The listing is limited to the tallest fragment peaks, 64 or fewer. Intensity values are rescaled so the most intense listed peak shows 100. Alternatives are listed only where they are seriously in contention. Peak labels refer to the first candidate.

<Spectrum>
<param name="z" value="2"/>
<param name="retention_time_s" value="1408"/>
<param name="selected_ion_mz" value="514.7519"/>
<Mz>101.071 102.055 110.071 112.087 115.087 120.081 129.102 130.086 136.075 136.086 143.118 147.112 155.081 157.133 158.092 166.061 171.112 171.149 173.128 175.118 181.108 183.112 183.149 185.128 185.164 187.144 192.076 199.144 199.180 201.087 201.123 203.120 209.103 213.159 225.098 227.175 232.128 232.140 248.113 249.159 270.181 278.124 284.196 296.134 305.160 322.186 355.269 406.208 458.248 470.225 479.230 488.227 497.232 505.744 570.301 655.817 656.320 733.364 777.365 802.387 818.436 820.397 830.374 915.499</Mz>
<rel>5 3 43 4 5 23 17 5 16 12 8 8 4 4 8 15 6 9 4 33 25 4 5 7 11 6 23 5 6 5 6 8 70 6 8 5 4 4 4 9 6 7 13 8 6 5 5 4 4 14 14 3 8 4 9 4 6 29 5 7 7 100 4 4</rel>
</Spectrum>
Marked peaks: 175.118 -> y1, 322.186 -> y2, 570.301 -> y4, 733.364 -> y5, 820.397 -> y6, 479.230 -> y7(2+), 209.103 -> b2, 296.134 -> b3, 158.092 -> y1-17, 305.160 -> y2-17, 406.208 -> y3-17, 802.387 -> y6-18, 470.225 -> y7-18(2+), 278.124 -> b3-18, 181.108 -> a2, 505.744 -> prec-18(2+), 225.098 -> int HS, 110.071 -> imm H, 112.087 -> imm R-17, 120.081 -> imm F, 136.075 -> imm Y
Suggested sequence: AHSYFTFR
ID confidence: 99%
Modified residues: none; Formula: C49H65N13O12; Calculated monoisotopic mass: 1027.4876 Da; Mass error: +1.6 ppm; Explained intensity: 60%; Bond coverage: 6 of 7; Order not fixed by the main ion series: F5-T6

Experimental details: Conditions of this sample: organism: Homo sapiens; material: ancient dental calculus; protein fraction: insoluble (GuHCl). The protease used was trypsin.